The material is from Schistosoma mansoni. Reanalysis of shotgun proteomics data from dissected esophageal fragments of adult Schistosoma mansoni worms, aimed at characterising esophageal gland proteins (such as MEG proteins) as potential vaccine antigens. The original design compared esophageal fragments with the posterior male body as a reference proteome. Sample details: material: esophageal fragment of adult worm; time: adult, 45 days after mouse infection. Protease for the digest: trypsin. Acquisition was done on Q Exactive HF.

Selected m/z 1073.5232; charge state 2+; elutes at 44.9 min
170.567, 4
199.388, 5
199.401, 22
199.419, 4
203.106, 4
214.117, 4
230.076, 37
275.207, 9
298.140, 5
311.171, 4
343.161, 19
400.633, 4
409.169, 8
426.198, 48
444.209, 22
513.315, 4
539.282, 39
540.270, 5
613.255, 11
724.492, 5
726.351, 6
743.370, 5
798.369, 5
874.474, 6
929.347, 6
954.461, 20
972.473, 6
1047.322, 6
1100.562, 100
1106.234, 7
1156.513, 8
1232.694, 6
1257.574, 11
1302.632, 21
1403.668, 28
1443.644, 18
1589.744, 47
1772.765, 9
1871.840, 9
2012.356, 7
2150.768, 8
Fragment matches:
- y2 +KK, 275.207
- y7, 874.474
- y9 +PE, 1100.562
- y11 +SD, 1302.632
- y12 +T, 1403.668
- y13 +W, 1589.744
- b2 +DN, 230.076
- b3 +L, 343.161
- b4 +T, 444.209
- b6 +LW, 743.370
- b15, 1772.765
- b16 +V, 1871.840
- b4-H2O, 426.198
- b5-H2O, 539.282
- b5-NH3, 540.270
- b6-NH3, 726.351
- internal-NV, 214.117
- internal-PERDD, 613.255
Putative IDs:
1) DNLTLWTSDPERDDNVKK (confidence 99%)
PTMs: none
Molecular formula: C91H144N26O34
Explained intensity: 70%
From protein: 14-3-3 epsilon (Q9U491)
Residues: 226-243
Organism: Schistosoma mansoni
Neutral mass: 2145.032 Da
Residues the ladder does not order: D1-N2, S8-D9, P10-E11, R12-N15